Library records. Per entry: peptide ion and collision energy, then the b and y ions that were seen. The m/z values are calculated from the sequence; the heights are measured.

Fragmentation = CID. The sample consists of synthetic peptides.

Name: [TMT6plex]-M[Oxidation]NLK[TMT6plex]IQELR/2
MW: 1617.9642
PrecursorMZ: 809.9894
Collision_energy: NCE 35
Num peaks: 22
288.203 100 y2
377.206 22 b1
417.246 7 y3
481.299 4 b4²⁺
491.249 13 b2
508.327 7 y6²⁺
545.304 25 y4
564.869 7 y7²⁺
601.870 6 b6²⁺
604.333 12 b3
621.890 38 y8²⁺
658.388 31 y5
666.391 20 b7²⁺
722.934 35 b8²⁺
961.591 17 b4
1015.646 30 y6
1074.675 17 b5
1128.730 25 y7
1202.733 10 b6
1242.773 88 y8
1331.776 87 b7
1444.860 30 b8

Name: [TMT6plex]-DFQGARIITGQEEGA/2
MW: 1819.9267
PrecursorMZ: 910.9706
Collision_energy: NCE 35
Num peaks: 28
345.197 16 b1
492.266 6 b2
509.288 4 b7²⁺
565.830 6 b8²⁺
590.242 1 y6
616.353 5 b9²⁺
620.324 10 b3
644.864 4 b10²⁺
677.346 5 b4
691.289 5 y7
708.893 30 b11²⁺
738.876 1 y14²⁺
748.383 6 b5
773.415 73 b12²⁺
804.373 3 y8
837.936 100 b13²⁺
866.447 46 b14²⁺
1017.568 5 b7
1073.559 5 y10
1130.652 16 b8
1144.596 5 y11
1201.617 14 y12
1231.700 5 b9
1288.721 3 b10
1329.676 3 y13
1416.780 5 b11
1476.744 21 y14
1545.822 2 b12

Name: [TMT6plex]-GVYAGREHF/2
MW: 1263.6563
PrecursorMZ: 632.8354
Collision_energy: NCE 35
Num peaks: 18
287.192 4 b1
303.145 2 y2
358.677 4 y6²⁺
386.260 6 b2
417.245 7 b6²⁺
432.188 1 y3
481.766 22 b7²⁺
549.323 5 b3
550.296 100 b8²⁺
588.289 3 y4
620.361 4 b4
645.310 3 y5
677.382 3 b5
716.347 4 y6
833.483 3 b6
879.411 10 y7
962.526 3 b7
978.479 2 y8

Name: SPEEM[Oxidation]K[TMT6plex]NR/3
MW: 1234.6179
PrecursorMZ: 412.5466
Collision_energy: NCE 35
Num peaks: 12
175.119 3 y1
185.092 9 b2
289.162 5 y2
314.135 5 b3
323.714 11 y3²⁺
397.231 23 y4²⁺
443.177 2 b4
461.753 26 y5²⁺
474.239 3 b6²⁺
526.274 100 y6²⁺
531.260 6 b7²⁺
574.800 18 y7²⁺

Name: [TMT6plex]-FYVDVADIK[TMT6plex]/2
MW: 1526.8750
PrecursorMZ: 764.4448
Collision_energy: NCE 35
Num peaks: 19
376.276 20 y1
377.239 27 b1
387.750 8 y5²⁺
445.263 1 y6²⁺
489.360 100 y2
540.302 19 b2
576.329 3 y8²⁺
604.387 16 y3
639.370 21 b3
675.424 23 y4
754.397 36 b4
774.492 33 y5
853.466 17 b5
889.519 22 y6
924.503 10 b6
988.588 15 y7
1039.530 81 b7
1151.651 17 y8
1152.614 23 b8

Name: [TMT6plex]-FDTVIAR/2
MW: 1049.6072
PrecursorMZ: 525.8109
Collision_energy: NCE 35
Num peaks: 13
175.119 19 y1
229.658 17 y4²⁺
246.156 2 y2
359.240 5 y3
377.239 11 b1
458.309 5 y4
492.266 100 b2
559.356 89 y5
593.313 13 b3
674.383 22 y6
692.382 50 b4
805.466 45 b5
876.503 36 b6

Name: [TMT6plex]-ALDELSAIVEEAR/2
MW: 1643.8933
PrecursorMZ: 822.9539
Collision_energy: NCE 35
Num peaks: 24
246.156 8 y2
301.207 18 b1
375.199 10 y3
414.291 10 b2
504.241 2 y4
529.318 67 b3
603.310 6 y5
658.361 31 b4
672.854 3 y12²⁺
716.394 9 y6
771.445 27 b5
787.431 17 y7
858.477 11 b6
874.463 24 y8
929.514 28 b7
987.547 23 y9
1042.598 36 b8
1116.589 100 y10
1141.667 20 b9
1231.616 25 y11
1270.709 13 b10
1344.701 23 y12
1399.752 22 b11
1470.789 6 b12

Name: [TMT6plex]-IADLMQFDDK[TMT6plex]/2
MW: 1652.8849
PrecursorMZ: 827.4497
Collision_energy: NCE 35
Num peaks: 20
343.254 23 b1
376.276 74 y1
414.291 16 b2
491.303 49 y2
529.318 100 b3
606.330 13 y3
620.808 4 y8²⁺
642.402 28 b4
656.326 2 y9²⁺
753.398 30 y4
773.443 31 b5
881.457 15 y5
901.501 25 b6
1012.497 25 y6
1048.570 9 b7
1125.581 61 y7
1163.597 45 b8
1240.608 12 y8
1278.624 48 b9
1311.645 24 y9

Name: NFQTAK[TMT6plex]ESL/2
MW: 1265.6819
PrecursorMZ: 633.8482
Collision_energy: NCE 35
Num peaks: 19
219.134 5 y2
262.119 13 b2
348.177 9 y3
388.739 1 y5²⁺
390.177 28 b3
439.263 3 y6²⁺
460.264 13 b6²⁺
491.225 28 b4
503.293 82 y7²⁺
524.785 75 b7²⁺
562.262 18 b5
568.301 100 b8²⁺
576.827 27 y8²⁺
705.434 63 y4
776.472 48 y5
877.519 73 y6
919.520 37 b6
1005.578 27 y7
1048.562 9 b7

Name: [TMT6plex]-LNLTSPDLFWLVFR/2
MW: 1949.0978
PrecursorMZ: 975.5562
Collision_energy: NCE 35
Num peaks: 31
322.187 6 y2
343.254 43 b1
421.256 11 y3
457.297 83 b2
490.789 7 y7²⁺
534.340 12 y4
548.303 4 y8²⁺
570.381 78 b3
596.829 1 y9²⁺
640.345 5 y10²⁺
671.429 91 b4
690.869 9 y11²⁺
720.419 25 y5
747.411 9 y12²⁺
758.461 98 b5
804.433 16 y13²⁺
855.514 48 b6
867.488 20 y6
980.572 90 y7
1083.625 41 b8
1095.599 7 y8
1192.651 100 y9
1230.693 57 b9
1279.683 68 y10
1380.731 84 y11
1416.772 16 b10
1493.815 28 y12
1529.857 16 b11
1607.858 58 y13
1628.925 15 b12
1775.993 14 b13

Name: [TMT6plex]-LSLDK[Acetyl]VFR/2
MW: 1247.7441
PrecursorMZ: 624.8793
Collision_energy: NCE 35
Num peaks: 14
322.187 2 y2
343.254 12 b1
414.755 3 b5²⁺
421.256 2 y3
430.286 7 b2
543.370 5 b3
591.361 100 y4
658.397 88 b4
706.388 7 y5
819.472 7 y6
828.503 25 b5
906.504 38 y7
927.571 28 b6
1074.640 13 b7

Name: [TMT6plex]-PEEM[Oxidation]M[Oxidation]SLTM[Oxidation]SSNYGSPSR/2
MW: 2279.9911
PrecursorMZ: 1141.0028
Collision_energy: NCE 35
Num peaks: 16
359.204 17 y3
456.266 50 b2
503.257 33 y5
585.308 83 b3
666.321 33 y6
732.344 17 b4
780.363 33 y7
867.396 50 y8
954.428 50 y9
966.411 17 b6
1079.495 100 b7
1101.463 67 y10
1202.511 50 y11
1315.595 17 y12
1402.627 33 y13
1696.698 17 y15